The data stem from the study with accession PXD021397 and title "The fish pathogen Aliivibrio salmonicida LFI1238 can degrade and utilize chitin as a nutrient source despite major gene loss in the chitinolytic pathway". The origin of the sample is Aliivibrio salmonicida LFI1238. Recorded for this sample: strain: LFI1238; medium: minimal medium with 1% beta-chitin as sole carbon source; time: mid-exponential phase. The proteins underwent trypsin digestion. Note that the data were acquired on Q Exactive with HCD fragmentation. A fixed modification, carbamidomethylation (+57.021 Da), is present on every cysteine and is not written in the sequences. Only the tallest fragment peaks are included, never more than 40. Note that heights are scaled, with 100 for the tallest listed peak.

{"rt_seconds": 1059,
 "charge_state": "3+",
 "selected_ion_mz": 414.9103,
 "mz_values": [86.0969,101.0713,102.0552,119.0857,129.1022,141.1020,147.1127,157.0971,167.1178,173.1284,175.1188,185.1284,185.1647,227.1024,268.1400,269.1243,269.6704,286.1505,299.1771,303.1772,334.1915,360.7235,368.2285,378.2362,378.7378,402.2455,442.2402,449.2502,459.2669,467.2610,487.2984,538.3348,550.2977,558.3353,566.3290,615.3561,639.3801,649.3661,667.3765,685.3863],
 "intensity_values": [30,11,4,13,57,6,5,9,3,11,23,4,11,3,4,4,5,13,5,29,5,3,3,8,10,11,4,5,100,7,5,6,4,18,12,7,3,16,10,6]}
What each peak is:
ion	m/z
y1	175.12
y2	303.18
y3	402.25
y4	459.27
y5	558.34
b7	685.39
y2-NH3	286.15
y4-NH3	442.24
b5-H2O	467.26
b6-H2O	566.33
b7-H2O	667.38
b7-H2O(2+)	334.19
a1	102.06
int. GV-CO	129.10
int. GV	157.10
imm(L/I)	86.10
imm(Q)	101.07
Match: EGLKGVTVGVQR - good
Elemental formula: C53H95N17O17; Monoisotopic mass: 1241.7092 Da; Species: Aliivibrio salmonicida; Neutral mass: 1241.709 Da; Order taken from the database: E1-T7